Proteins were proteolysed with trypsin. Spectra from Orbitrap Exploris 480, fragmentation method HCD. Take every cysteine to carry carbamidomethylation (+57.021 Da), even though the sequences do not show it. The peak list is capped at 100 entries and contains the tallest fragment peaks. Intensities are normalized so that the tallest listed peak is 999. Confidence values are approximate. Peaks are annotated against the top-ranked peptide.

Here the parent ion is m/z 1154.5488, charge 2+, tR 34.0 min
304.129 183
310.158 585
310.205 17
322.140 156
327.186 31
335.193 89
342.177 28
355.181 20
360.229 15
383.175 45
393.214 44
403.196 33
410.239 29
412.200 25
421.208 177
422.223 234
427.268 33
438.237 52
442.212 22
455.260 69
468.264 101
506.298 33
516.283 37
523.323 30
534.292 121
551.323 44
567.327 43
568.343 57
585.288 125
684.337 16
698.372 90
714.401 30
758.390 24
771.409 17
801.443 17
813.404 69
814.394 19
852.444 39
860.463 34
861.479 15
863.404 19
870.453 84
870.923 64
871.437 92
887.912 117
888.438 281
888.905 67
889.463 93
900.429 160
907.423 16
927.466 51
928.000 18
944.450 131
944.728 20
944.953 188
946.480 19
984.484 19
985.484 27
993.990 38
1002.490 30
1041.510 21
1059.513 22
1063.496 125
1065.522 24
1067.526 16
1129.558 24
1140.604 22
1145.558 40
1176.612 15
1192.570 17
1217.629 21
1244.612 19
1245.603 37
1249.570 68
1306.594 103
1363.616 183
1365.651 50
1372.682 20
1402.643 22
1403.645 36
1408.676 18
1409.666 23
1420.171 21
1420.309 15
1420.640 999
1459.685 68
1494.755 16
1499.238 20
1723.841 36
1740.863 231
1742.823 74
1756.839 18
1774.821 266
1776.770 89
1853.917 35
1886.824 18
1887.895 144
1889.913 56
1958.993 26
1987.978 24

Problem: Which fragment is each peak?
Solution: 335.193 -> y3 +STK; 422.223 -> y4 +S; 585.288 -> y5 +Y; 698.372 -> y6 +L; 813.404 -> y7 +D; 900.429 -> y8 +S; 1063.496 -> y9 +Y; 1249.570 -> y10 +W; 1306.594 -> y11 +G; 1363.616 -> y12 +G; 1420.640 -> y13 +G; 1774.821 -> y14 +K[Biotin]; 887.912 -> y14++; 1887.895 -> y15 +L; 944.450 -> y15++; 993.990 -> y16++ +V; 1067.526 -> y17++ +F; 322.140 -> b3 +SSF; 421.208 -> b4 +V; 534.292 -> b5 +L; 1059.513 -> b9; 1245.603 -> b10 +W; 1408.676 -> b11 +Y; 1723.841 -> b14 +SDL; 1402.643 -> y13-H2O; 304.129 -> b3-H2O; 403.196 -> b4-H2O; 516.283 -> b5-H2O; 870.453 -> b6-H2O; 871.437 -> b6-NH3; 927.466 -> b7-H2O; 984.484 -> b8-H2O; 985.484 -> b8-NH3; 1041.510 -> b9-H2O; 393.214 -> a4; 506.298 -> a5; 1145.558 -> prec-H2O++; 360.229 -> int FVL; 412.200 -> int K[Biotin]G; 468.264 -> int LK[Biotin]; 714.401 -> int FVLK[Biotin]; 944.953 -> y15++ M+1; 1403.645 -> y13-H2O M+1

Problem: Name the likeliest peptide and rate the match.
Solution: SSFVLK[Biotin]GGGWYSDLYSSTK [90%]

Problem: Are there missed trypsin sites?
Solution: Zero missed sites.

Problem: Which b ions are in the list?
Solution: b3, b4, b5, b9, b10, b11 and b14.

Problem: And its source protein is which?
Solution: Zinc ribbon domain-containing protein (HNV28_26150, A0A7Y4IM41), residues 45 to 63.